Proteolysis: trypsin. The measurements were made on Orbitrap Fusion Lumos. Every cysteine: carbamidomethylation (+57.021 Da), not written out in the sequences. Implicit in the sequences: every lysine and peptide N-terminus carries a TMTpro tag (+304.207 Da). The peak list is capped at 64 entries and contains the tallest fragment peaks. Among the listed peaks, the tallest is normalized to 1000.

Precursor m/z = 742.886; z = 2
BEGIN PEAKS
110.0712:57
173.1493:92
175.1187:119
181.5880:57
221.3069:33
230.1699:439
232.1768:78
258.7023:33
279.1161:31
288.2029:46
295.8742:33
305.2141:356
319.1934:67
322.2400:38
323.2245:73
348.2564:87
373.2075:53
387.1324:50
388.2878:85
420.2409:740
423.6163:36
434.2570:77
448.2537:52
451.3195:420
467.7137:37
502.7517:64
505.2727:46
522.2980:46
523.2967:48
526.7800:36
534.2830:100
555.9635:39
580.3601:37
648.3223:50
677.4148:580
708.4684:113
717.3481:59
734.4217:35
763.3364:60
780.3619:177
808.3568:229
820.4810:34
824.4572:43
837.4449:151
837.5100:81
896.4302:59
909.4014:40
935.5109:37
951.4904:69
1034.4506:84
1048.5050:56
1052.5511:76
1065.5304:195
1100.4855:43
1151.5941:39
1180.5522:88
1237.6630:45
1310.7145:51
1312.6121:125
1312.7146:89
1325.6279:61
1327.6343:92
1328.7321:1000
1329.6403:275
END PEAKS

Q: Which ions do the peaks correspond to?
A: cleaved tag = 305.21 | int(CPE) = 387.13 | b1 = 420.24 | y1 = 451.32 | b2 = 534.28 | y2 = 580.36 | b3 = 648.32 | y3 = 677.41 | a4 = 780.36 | b4 = 808.36 | y4 = 837.44 | y5 = 951.49 | b6 = 1034.45 | y6-17 = 1048.51 | y6 = 1065.53

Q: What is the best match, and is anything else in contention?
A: N[+0.9840]NNCPEK
Posterior probability: 99%

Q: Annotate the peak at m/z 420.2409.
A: Identity of m/z 420.2409: b1 - the first residue (N), charge 1+.

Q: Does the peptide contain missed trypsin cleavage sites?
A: Zero.

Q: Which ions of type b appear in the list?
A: b1, b2, b3, b4 and b6.